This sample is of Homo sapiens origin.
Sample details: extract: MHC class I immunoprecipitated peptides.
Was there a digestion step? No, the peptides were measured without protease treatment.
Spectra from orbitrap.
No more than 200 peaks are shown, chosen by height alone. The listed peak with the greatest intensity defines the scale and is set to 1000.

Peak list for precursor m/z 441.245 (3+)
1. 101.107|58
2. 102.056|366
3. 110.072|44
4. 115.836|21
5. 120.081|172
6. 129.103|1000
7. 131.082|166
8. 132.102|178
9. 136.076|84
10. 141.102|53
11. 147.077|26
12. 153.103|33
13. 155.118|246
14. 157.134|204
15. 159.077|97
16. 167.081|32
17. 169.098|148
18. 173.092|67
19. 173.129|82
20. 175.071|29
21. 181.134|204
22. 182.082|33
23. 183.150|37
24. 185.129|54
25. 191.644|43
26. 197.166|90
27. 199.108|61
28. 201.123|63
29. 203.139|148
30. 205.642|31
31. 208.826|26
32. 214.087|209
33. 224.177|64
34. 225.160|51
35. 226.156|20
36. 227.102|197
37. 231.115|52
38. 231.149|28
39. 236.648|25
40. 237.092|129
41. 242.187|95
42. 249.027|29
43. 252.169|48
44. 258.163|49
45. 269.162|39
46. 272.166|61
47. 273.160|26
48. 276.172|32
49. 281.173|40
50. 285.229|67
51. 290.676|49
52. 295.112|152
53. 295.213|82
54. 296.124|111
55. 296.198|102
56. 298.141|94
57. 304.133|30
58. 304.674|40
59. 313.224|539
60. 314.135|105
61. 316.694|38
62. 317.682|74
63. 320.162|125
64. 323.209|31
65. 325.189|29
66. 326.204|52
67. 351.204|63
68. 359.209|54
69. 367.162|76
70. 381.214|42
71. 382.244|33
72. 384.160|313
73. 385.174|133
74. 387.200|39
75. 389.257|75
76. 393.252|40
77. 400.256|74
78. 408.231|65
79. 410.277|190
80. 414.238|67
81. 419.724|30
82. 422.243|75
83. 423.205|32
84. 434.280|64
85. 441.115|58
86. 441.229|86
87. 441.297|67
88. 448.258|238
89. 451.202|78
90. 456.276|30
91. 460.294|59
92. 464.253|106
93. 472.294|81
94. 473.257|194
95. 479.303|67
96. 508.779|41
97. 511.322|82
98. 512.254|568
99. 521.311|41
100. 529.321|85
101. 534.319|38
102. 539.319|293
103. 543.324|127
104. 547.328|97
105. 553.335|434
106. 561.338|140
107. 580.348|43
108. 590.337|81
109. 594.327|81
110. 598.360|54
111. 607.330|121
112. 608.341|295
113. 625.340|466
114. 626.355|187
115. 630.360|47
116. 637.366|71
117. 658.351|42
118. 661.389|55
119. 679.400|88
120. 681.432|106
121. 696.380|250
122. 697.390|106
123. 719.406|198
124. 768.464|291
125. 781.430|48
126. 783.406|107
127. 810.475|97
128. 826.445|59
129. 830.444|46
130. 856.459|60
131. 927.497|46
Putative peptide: KIAPESAIKFM(+15.99)A (99%)
Modified residues: oxidation on M11; Calculated mass: 1320.7112 Da; Backbone bonds with an ion: 9 of 11; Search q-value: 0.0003; Order not shown by the fragments: K1-I2, M11-A12
Identified fragments: a1 101.107, imm(E) 102.056, imm(F) 120.081, y2-64 173.092, b4(2+) 205.642, b2-18 224.177, b2-17 225.160, y2 237.092, b2 242.187, a3 285.229, b3-18 295.213, internal-PES-18 296.124, b3-17 296.198, internal-APE 298.141, b6-18(2+) 304.674, b3 313.224, internal-PES 314.135, y3-64 320.162, y3 384.160, internal-APES 385.174, internal-IKF 389.257, b4-17 393.252, internal-SAIK 400.256, b4 410.277, internal-KFM(+15.99) 423.205, y4-64 448.258, internal-AIKF 460.294, a5 511.322, y4 512.254, b5-18 521.311, b10-18(2+) 534.319, b5 539.319, b10(2+) 543.324, y5-64 561.338, a6 598.360, b6-18 608.341, y5 625.340, b6 626.355, y6 696.380, y7-64 719.406, y7 783.406, b8 810.475